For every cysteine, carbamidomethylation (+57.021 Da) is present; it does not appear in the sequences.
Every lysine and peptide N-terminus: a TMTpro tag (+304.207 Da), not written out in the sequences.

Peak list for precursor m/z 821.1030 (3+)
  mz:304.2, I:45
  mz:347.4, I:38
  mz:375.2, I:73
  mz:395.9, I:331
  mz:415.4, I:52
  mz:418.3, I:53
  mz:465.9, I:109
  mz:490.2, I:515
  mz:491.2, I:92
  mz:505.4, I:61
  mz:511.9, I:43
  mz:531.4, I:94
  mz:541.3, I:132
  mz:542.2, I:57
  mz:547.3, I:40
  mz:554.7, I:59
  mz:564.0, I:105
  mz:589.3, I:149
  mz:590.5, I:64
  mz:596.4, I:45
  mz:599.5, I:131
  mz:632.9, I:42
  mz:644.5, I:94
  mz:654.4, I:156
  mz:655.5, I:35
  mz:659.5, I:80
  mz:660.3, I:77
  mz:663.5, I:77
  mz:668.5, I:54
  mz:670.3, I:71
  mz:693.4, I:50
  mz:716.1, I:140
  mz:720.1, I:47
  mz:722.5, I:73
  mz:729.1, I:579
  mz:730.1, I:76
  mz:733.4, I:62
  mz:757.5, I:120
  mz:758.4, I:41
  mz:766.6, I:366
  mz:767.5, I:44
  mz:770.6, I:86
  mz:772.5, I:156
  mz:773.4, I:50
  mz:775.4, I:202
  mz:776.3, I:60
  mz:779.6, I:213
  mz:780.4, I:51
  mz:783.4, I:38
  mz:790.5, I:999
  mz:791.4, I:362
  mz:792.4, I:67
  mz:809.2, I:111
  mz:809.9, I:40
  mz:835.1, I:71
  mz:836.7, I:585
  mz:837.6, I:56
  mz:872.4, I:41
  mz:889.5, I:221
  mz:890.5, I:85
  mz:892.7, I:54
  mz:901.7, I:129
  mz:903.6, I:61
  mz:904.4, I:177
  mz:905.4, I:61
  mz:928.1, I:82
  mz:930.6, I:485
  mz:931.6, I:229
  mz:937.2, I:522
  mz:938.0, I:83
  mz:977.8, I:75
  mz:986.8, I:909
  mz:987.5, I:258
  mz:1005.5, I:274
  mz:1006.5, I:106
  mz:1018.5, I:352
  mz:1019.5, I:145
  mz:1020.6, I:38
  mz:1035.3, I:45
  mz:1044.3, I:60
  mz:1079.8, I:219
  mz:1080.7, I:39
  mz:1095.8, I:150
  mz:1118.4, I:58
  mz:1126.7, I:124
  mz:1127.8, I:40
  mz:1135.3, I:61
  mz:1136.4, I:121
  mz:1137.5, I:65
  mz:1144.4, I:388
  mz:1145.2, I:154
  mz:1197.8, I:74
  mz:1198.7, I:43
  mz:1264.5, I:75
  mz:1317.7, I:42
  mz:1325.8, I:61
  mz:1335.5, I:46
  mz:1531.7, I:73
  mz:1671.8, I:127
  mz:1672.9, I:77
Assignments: 304.2: y(2), 375.2: y(3), 418.3: b(1), 465.9: b(6)^2, 490.2: y(4), 491.2: y(4) 13C, 531.4: b(2), 564.0: b(8)^2, 589.3: y(5), 590.5: y(5) 13C, 599.5: b(9)^2, 632.9: y(11)^2, 644.5: b(3), 654.4: b(10)-18^2, 659.5: y(12)-18^2, 663.5: b(10)^2, 668.5: y(12)^2, 729.1: b(11)^2, 757.5: y(14)-18^2 or y(7)-18, 766.6: y(14)^2, 770.6: b(12)-18^2, 772.5: b(4), 773.4: b(4) 13C, 775.4: y(7), 776.3: y(7) 13C, 779.6: b(12)^2, 835.1: b(13)-18^2, 901.7: b(14)^2, 904.4: y(8), 905.4: y(8) 13C, 928.1: b(15)-18^2, 930.6: b(6), 931.6: b(6) 13C, 937.2: b(15)^2, 986.8: b(16)^2, 1005.5: y(9), 1006.5: y(9) 13C, 1079.8: b(18)^2, 1118.4: y(10)-18, 1126.7: b(8), 1127.8: b(8) 13C, 1136.4: y(10), 1137.5: y(10) 13C, 1144.4: b(19)^2, 1197.8: b(9), 1198.7: b(9) 13C, 1264.5: y(11), 1325.8: b(10), 1335.5: y(12), 1531.7: y(14)
Best match: ILLQGTPVAQMTEDAVDAER (99%)
Elemental formula: C99[13C]7H178N26[15N]2O36S
Calculated monoisotopic mass: 2460.2855 Da
Mass error: +0.7 ppm
Organism: Homo sapiens
Order not shown by the fragments: G5-T6, P7-V8

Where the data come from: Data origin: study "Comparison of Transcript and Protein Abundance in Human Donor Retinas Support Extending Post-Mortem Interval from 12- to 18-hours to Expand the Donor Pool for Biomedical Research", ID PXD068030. The analysed material came from Homo sapiens. Sample conditions: material: retina (macular punch inferior to fovea); mixed in multiplex: post-mortem interval 12 h and 18 h, 7 donors; fraction: high pH fraction 26% acetonitrile. Cleavage enzyme: trypsin. Instrument: Orbitrap Eclipse, CID. Fragment m/z values are accurate only to about 0.5.